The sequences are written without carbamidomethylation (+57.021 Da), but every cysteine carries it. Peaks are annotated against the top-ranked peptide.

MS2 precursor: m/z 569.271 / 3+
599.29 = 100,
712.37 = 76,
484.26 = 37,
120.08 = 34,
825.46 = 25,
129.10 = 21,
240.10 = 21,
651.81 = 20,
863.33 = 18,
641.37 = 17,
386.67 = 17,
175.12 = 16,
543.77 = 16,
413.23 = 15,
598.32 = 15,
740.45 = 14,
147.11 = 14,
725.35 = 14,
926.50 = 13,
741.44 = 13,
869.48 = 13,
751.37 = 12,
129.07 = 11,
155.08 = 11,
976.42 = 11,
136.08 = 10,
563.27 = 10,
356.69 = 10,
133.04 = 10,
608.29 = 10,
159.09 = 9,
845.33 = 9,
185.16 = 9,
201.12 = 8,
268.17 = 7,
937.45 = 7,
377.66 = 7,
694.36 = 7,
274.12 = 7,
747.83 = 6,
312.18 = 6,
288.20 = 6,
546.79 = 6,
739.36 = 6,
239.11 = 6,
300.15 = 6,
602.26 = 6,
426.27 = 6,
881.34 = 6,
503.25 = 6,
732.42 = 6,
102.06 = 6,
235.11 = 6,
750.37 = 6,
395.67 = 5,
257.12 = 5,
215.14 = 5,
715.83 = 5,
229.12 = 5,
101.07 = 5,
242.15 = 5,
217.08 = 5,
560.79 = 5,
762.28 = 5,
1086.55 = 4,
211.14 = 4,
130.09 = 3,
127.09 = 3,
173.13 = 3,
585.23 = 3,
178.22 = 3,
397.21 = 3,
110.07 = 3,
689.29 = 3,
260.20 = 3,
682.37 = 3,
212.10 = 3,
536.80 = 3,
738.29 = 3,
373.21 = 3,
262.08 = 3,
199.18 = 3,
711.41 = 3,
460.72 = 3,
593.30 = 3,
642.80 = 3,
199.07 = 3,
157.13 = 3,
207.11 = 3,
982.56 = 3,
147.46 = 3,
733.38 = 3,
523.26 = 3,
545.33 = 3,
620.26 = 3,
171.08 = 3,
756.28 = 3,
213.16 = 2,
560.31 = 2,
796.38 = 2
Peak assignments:
  175.12 y1 +R
  312.18 y2 +H
  413.23 y3 +T
  207.11 y3 2+
  484.26 y4 +A
  599.29 y5 +D
  300.15 y5 2+
  712.37 y6 +I
  356.69 y6 2+
  825.46 y7 +L
  926.50 y8 +T
  543.77 y9 2+ +C
  608.29 y10 2+ +E
  651.81 y11 2+ +S
  725.35 y12 2+ +F
  257.12 b2 +QQ
  620.26 b5 +FSE
  881.34 b7 +CT
  694.36 y6-H2O
  642.80 y11-H2O 2+
  239.11 b2-H2O
  240.10 b2-NH3
  602.26 b5-H2O
  762.28 b6-H2O
  863.33 b7-H2O
  976.42 b8-H2O
  101.07 a1
  563.27 p-H2O 3+
  199.07 internal-SE-H2O
  201.12 internal-ID-CO
  215.14 internal-TL
  217.08 internal-SE
  229.12 internal-ID
  235.11 internal-FS
  262.08 internal-CT
  102.06 imm E
  110.07 imm H
  120.08 imm F
  133.04 imm C(cam)
First choice: QQFSECTLIDATHR 99%
Chemical formula: C71H112N22O25S
Calculated mass: 1704.7890 Da
Share of listed intensity explained: 60%
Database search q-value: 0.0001
Measured neutral mass: 1704.791 Da

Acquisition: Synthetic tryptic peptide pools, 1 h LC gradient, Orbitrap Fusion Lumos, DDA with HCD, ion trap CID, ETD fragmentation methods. Sample details: run type: standard; material: synthetic tryptic peptide pool. Fragmentation used: HCD. The peptides are synthetic standards.